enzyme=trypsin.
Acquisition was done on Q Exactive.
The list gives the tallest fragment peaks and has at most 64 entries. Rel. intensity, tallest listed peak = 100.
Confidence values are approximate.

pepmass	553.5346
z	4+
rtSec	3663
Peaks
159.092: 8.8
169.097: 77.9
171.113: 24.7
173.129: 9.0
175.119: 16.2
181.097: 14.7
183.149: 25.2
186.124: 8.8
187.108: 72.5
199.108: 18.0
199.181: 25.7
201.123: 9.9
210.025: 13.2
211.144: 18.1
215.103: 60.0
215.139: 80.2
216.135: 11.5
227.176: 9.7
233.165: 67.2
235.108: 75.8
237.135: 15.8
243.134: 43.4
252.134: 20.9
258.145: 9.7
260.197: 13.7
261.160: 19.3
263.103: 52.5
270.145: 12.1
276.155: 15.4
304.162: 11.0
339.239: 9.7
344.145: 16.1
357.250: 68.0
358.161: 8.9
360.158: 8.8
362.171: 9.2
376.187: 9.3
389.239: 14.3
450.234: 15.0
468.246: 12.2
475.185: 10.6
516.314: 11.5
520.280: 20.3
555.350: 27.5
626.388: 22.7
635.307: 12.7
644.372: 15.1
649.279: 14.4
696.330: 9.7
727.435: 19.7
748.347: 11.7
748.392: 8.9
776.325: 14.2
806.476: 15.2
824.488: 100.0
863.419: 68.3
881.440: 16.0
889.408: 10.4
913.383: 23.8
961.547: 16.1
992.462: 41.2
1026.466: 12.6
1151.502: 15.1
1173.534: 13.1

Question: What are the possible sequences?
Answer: VDFLGC[+57.0215]SKDEVHPTAPTPLK (secure, 99%)

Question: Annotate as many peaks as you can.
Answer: 824.488 = y8; 187.108 = a2; 357.250 = y3; 215.103 = b2; 555.350 = y5; 626.388 = y6; 252.134 = internal PTA-H2O; 727.435 = y7; 344.145 = internal DEV; 961.547 = y9; 806.476 = y8-H2O; 1151.502 = b10; 260.197 = y2; 468.246 = internal PTAPT; 270.145 = internal PTA; 339.239 = y3-H2O; 376.187 = internal DFL; 362.171 = b3

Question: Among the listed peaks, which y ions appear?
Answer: y2, y3, y5, y6, y7, y8 and y9.

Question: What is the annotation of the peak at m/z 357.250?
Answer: The ion y3 gives the peak at m/z 357.250; it corresponds to the last 3 residues (PLK), charge 1+.

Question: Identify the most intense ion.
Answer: m/z 824.488 is assigned as y8, that is, the last 8 residues (PTAPTPLK), charge 1+.